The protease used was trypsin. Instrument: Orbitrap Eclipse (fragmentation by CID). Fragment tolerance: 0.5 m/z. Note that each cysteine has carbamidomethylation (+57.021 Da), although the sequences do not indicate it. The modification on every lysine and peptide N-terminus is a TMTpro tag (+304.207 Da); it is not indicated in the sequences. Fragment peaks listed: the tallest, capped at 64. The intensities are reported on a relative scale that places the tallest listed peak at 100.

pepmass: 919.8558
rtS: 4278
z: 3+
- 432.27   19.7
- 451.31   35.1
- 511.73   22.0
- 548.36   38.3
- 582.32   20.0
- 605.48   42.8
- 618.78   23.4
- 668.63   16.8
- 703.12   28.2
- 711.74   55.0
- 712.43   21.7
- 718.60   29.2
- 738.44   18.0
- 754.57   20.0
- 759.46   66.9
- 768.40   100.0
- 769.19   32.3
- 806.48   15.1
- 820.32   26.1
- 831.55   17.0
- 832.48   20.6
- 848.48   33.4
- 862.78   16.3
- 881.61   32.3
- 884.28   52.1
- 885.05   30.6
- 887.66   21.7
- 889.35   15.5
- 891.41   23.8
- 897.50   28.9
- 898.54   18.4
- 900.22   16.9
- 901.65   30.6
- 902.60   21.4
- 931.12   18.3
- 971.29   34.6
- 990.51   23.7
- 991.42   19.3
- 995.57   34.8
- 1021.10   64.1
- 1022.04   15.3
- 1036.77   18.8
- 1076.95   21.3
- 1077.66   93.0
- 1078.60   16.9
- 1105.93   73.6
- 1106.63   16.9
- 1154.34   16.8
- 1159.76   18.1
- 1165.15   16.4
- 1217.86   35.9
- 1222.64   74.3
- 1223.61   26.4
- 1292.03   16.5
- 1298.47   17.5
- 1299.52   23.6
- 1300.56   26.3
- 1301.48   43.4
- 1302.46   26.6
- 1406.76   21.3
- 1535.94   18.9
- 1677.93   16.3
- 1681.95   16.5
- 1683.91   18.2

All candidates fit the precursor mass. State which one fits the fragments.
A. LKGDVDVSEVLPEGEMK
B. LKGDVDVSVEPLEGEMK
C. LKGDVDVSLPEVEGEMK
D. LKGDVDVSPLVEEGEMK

Option C: LKGDVDVSLPEVEGEMK. Per candidate, the matched b and y ions number 11 for A, 11 for B, 14 for C and 11 for D.

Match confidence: 99%
Labelled peaks: 451.31 = y(1) | 582.32 = y(2) | 668.63 = y(9)²⁺ or b(7)²⁺ | 703.12 = b(8)-H2O²⁺ or y(10)-H2O²⁺ | 711.74 = y(10)²⁺ or b(8)²⁺ | 759.46 = b(9)-H2O²⁺ | 768.40 = y(4) | 881.61 = b(11)²⁺ | 897.50 = y(5) | 898.54 = y(5)+i | 931.12 = b(12)²⁺ | 995.57 = b(13)²⁺ | 1154.34 = b(16)²⁺ | 1222.64 = y(8) | 1223.61 = y(8)+i | 1535.94 = b(9)